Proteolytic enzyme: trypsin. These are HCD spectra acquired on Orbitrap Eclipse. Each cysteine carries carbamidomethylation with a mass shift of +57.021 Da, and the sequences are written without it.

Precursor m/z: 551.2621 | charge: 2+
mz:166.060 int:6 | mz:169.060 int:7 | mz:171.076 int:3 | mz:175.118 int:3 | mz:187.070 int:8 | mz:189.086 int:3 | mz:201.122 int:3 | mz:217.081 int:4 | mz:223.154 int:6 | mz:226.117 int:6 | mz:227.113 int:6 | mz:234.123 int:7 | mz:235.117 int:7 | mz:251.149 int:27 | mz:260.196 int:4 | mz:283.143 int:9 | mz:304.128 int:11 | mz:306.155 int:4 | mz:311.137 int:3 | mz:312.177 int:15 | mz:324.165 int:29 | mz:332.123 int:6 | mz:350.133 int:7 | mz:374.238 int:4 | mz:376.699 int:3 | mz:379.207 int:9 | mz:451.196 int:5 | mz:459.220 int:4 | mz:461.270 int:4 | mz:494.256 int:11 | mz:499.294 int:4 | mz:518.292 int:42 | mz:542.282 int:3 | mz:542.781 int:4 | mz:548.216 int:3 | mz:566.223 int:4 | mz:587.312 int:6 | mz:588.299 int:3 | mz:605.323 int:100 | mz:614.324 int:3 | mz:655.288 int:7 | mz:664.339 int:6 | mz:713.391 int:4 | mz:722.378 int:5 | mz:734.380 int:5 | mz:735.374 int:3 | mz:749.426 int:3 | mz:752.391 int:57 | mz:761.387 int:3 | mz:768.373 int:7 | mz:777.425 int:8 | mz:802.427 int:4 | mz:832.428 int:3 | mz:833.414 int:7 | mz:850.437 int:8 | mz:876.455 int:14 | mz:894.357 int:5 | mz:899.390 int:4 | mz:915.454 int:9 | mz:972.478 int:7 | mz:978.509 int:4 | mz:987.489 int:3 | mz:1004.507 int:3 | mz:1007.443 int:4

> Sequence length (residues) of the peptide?
It has 10 residues.

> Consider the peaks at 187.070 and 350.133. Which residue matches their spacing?
Here the gap is 163.063, a match for tyrosine (Y) with its residue mass of 163.063.

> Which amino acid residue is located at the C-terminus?
K, that is, lysine.

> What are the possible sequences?
EGYFSGSNLK [99%]

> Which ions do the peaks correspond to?
605.323 -> y6, 752.391 -> y7, 518.292 -> y5, 283.143 -> int(YF-CO), 915.454 -> y8, 187.070 -> b2, 972.478 -> y9, 169.060 -> b2-H2O, 350.133 -> b3, 587.312 -> y6-H2O, 332.123 -> b3-H2O, 734.380 -> y7-H2O, 461.270 -> y4, 374.238 -> y3, 566.223 -> b5-H2O, 260.196 -> y2, 588.299 -> y6-NH3, 376.699 -> y7 2+, 311.137 -> int(YF)

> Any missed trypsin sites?
No missed cleavages.